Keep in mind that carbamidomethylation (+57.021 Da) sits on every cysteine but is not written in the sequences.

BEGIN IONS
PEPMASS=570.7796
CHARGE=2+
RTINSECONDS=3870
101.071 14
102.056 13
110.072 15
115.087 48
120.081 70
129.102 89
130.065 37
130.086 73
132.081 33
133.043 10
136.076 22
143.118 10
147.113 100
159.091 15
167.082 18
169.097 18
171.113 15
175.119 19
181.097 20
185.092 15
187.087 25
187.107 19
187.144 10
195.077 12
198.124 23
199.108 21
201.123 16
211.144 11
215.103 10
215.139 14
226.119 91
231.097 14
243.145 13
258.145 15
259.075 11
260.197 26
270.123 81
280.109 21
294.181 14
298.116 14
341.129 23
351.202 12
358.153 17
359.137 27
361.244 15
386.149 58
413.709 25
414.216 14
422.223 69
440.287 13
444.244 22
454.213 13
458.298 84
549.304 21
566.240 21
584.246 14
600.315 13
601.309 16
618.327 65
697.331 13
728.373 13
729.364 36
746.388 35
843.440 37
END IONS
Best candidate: (pyro)-QWPQCPTIK (0.99)
Chemical formula: C52H77N13O14S
Theoretical neutral mass: 1139.5434 Da
Share of listed intensity explained: 66%
Bond coverage: 7 of 8
Organism: Homo sapiens
Precursor neutral mass: 1139.545 Da
Residues whose order the peaks leave open: Q1-W2
Annotation: imm. Q 101.071, y1-18 129.102, y1-17 130.086, imm. C(cam) 133.043, y1 147.113, imm. W 159.091, internal PT-28 171.113, internal PT-18 181.097, internal TI-28 187.144, internal PQ-28 198.124, internal PT 199.108, internal TI 215.139, internal PQ 226.119, y2 260.197, a2 270.123, b2-18 280.109, b2 298.116, internal CPT-18 341.129, internal CPT 359.137, y3 361.244, internal PQC 386.149, y7-17^2 413.709, y7^2 422.223, y4-18 440.287, y4 458.298, internal PQCPT 584.246, y5-18 600.315, y5 618.327, internal PQCPTI 697.331, y6-18 728.373, y6-17 729.364, y6 746.388, y7 843.440

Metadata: Sample from Homo sapiens. The study characterises protein phosphorylation changes in human primary macrophages infected with influenza A virus (H3N2 Udorn) for 6 hours, compared with uninfected cells. Digested lysates were fractionated by strong cation exchange, and the fractions were phosphopeptide-enriched and analysed by LC-MS/MS. Recorded for this sample: material: primary macrophages; treatment: influenza A virus infection (H3N2 Udorn); time: 6 h; extract: phosphopeptide enrichment (iron affinity); method: Q Exactive positive DDA top10 HCD, 110 min gradient. The method of fragmentation was HCD.